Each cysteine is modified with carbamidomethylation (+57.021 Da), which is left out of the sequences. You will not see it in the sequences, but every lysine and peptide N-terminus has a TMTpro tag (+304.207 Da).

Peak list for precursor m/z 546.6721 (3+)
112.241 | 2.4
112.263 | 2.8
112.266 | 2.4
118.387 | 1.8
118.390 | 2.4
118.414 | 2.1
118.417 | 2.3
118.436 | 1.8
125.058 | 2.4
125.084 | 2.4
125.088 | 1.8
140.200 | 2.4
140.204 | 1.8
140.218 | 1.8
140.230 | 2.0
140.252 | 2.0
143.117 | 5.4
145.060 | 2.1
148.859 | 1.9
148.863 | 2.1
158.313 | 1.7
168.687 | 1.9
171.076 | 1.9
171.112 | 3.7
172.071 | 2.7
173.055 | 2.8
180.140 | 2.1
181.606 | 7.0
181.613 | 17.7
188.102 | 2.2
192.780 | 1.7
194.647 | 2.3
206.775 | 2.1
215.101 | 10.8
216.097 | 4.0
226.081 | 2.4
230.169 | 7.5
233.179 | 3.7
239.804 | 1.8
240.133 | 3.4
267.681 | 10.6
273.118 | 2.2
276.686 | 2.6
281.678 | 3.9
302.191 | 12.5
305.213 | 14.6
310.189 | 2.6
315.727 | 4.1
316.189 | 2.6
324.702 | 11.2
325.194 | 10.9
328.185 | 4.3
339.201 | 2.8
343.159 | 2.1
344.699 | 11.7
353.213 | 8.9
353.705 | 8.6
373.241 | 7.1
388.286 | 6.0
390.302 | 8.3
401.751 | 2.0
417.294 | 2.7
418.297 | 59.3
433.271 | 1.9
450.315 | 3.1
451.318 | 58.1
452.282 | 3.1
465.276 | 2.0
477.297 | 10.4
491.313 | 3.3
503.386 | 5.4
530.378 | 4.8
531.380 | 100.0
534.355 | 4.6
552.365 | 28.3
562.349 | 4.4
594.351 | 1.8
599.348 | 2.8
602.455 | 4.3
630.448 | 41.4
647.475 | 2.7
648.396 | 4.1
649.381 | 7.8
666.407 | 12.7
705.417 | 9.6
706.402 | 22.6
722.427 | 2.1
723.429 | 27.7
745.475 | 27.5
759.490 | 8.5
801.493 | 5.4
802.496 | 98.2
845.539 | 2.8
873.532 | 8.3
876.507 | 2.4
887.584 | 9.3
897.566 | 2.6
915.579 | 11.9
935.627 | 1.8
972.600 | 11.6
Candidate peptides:
- LLVDGLGNTK, probability 0.99
PTMs: only the fixed ones; Chemical formula: C61[13C]14H130N14[15N]4O21; Calculated monoisotopic mass: 1637.0009 Da; Precursor mass error: -3.9 ppm; Matched intensity: 75%; Bonds covered: 9 of 9; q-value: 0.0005; Species: Homo sapiens; Residues the ladder does not order: none
Assigned peaks: int(GL-CO) (143.117) | int(DG-CO) (145.060) | int(GL) (171.112) | int(GN) (172.071) | int(DG) (173.055) | int(NT-CO) (188.102) | int(VD) (215.101) | int(NT) (216.097) | y2-H2O 2+ (267.681) | int(GNT) (273.118) | y2 2+ (276.686) | whole tag (305.213) | y3-H2O 2+ (324.702) | y3-NH3 2+ (325.194) | int(LVD) (328.185) | int(DGLG) (343.159) | y4-H2O 2+ (353.213) | y4-NH3 2+ (353.705) | a1 (390.302) | b1 (418.297) | y1 (451.318) | a2 (503.386) | b2 (531.380) | y2-H2O (534.355) | y2 (552.365) | a3 (602.455) | b3 (630.448) | y3-H2O (648.396) | y3-NH3 (649.381) | y3 (666.407) | y4-H2O (705.417) | y4-NH3 (706.402) | y4 (723.429) | b4 (745.475) | b5 (802.496) | y6-NH3 (876.507) | a6 (887.584) | b6-H2O (897.566) | b6 (915.579) | b7 (972.600)

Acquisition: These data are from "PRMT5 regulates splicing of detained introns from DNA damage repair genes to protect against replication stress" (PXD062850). The sample under study is from Homo sapiens. Protease used: trypsin. MS instrument: Orbitrap Eclipse | fragmentation: HCD.